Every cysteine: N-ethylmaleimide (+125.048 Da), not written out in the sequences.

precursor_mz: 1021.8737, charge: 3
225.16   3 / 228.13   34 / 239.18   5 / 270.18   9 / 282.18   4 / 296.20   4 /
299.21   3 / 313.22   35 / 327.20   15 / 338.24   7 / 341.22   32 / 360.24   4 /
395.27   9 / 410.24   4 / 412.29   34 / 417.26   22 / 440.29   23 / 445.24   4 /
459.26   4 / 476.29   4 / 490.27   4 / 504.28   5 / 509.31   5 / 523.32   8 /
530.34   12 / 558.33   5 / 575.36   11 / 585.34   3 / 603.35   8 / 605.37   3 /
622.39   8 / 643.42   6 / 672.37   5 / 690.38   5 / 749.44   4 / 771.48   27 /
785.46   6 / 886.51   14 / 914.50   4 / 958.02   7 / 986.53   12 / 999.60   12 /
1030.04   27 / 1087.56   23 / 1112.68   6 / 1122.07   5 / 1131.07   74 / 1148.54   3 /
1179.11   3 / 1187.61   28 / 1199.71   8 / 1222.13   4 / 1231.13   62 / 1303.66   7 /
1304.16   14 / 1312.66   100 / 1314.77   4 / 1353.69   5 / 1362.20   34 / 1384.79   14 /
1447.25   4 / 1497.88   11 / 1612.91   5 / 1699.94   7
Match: GLGLVYSISDSGSQSDLANSLLDQLIGGKR (0.99)
PTMs: none
Chemical formula: C131H219N37O47
Monoisotopic mass: 3062.5884 Da
Error: +3.5 ppm
Explained intensity: 87%
Bonds covered: 25 of 29
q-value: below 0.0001
Source protein: Proteasome-associated protein ECM29 homolog (CG8858, Q9V677)
Residues: 1008-1037
Taxon: Drosophila melanogaster
Precursor neutral mass: 3062.599 Da
Assigned peaks: [(1312.66, "y25^2+"), (1131.07, "y22^2+"), (1231.13, "y24^2+"), (313.22, "a4"), (1362.20, "y26^2+"), (412.29, "a5"), (228.13, "b3"), (341.22, "b4"), (1187.61, "y23^2+"), (1030.04, "y20^2+"), (771.48, "y7"), (440.29, "b5"), (1087.56, "y21^2+"), (417.26, "y4"), (1304.16, "y25-NH3^2+"), (886.51, "y8"), (1384.79, "y13"), (986.53, "y19^2+"), (999.60, "y9"), (530.34, "y5"), (1497.88, "y14"), (575.36, "a6"), (270.18, "internal-GLV"), (603.35, "b6"), (1199.71, "y11"), (1303.66, "y25-H2O^2+"), (1699.94, "y16"), (958.02, "y18^2+"), (643.42, "y6"), (1112.68, "y10"), (785.46, "b8-H2O"), (1122.07, "y22-H2O^2+"), (672.37, "b7-H2O"), (690.38, "b7"), (1353.69, "y26-NH3^2+"), (1612.91, "y15"), (360.24, "y3"), (1222.13, "y24-H2O^2+"), (1447.25, "y28^2+"), (749.44, "y14^2+"), (914.50, "y17^2+"), (1179.11, "y23-NH3^2+"), (585.34, "b6-H2O")]

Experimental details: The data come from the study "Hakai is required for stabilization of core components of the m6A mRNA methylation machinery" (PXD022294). The sample was prepared from Drosophila melanogaster. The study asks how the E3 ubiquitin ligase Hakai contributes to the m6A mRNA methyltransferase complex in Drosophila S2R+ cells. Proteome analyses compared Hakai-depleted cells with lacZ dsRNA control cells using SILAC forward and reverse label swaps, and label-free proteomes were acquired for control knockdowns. Conditions of this sample: strain: S2R+; material: cells; genotype: control knockdown (lacZ dsRNA). Proteolytic enzyme: trypsin. Acquired on Q Exactive Plus with HCD.